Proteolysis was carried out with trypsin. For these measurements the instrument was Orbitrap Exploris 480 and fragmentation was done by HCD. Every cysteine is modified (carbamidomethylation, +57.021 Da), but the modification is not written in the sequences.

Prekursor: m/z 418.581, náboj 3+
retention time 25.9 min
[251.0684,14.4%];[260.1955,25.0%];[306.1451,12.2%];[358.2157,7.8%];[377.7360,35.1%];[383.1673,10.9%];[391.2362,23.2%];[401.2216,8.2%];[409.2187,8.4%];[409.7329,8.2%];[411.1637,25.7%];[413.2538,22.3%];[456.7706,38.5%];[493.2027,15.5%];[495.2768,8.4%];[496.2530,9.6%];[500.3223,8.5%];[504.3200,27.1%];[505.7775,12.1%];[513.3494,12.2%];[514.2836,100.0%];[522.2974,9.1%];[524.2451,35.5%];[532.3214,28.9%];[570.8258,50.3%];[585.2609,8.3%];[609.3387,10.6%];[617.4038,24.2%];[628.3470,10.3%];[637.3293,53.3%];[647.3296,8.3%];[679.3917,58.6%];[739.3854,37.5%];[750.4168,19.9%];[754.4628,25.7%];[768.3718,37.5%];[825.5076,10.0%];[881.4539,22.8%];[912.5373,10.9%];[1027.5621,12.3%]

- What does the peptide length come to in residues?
  It contains 11 residues.

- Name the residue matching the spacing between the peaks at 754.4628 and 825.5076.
  The distance between the peaks is 71.0448, which fits the residue mass of alanine (A), 71.0371.

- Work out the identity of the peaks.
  [(260.1955, "y2"), (358.2157, "internal IIM"), (377.7360, "y6 2+"), (391.2362, "y3"), (409.2187, "internal SAHI"), (411.1637, "internal DSAH"), (413.2538, "y7 2+"), (456.7706, "y8 2+"), (495.2768, "internal HIIM"), (504.3200, "y4"), (505.7775, "y9-NH3 2+"), (514.2836, "y9 2+"), (570.8258, "y10 2+"), (609.3387, "a6"), (617.4038, "y5"), (637.3293, "b6"), (750.4168, "b7"), (754.4628, "y6"), (825.5076, "y7"), (912.5373, "y8"), (1027.5621, "y9")]

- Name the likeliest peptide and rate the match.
  #1 LLDSAHIIMLK (confidence 0.99)

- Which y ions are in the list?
  y2, y3, y4, y5, y6, y7, y8, y9 and y10.

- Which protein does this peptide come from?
  Branched-chain-amino-acid aminotransferase (ilvE, A0AAE6KSD9), residues 67 to 77.

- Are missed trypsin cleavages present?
  None were missed.